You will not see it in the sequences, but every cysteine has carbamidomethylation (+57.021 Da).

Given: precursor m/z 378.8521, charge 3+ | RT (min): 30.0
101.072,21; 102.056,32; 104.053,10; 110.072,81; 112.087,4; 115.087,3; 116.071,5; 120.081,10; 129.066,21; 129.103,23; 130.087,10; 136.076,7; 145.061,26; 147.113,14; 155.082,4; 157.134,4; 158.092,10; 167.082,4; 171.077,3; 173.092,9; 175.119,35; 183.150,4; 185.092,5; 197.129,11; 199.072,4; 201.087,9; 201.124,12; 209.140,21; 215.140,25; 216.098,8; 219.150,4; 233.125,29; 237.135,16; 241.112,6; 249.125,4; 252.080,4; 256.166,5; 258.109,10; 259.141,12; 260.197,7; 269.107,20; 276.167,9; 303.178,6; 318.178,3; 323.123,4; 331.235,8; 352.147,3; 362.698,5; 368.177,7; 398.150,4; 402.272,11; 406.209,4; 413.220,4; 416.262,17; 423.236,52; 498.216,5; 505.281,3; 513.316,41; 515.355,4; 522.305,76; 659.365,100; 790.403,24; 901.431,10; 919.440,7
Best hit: SGAEMHVFTR
Estimated confidence: 0.99
Modifications: none | Error: +5.0 ppm | Intensity explained: 69% | Bond coverage: 8 of 9 | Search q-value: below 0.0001 | Measured neutral mass: 1133.534 Da | Order not fixed by the main ion series: S1-G2
Peak labels: int. GA-CO 101.07; immonium E 102.06; immonium M 104.05; immonium H 110.07; immonium R-NH3 112.09; immonium F 120.08; int. GA 129.07; b2 145.06; y1-NH3 158.09; int. AE-CO 173.09; y1 175.12; int. AE 201.09; int. HV-CO 209.14; b3 216.10; int. HV 237.14; int. MH-CO 241.11; int. FT 249.13; int. GAE 258.11; y2-NH3 259.14; int. MH 269.11; y2 276.17; int. MHV 368.18; int. EMH 398.15; y3-NH3 406.21; y3 423.24; y4-NH3 505.28; y4 522.31; y5 659.37; y6 790.40; y7-H2O 901.43; y7 919.44

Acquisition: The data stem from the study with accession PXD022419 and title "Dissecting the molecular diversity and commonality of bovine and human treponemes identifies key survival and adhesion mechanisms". The sample: material: cell pellet. The enzyme used for digestion was trypsin. Measurements were performed with Q Exactive as the instrument.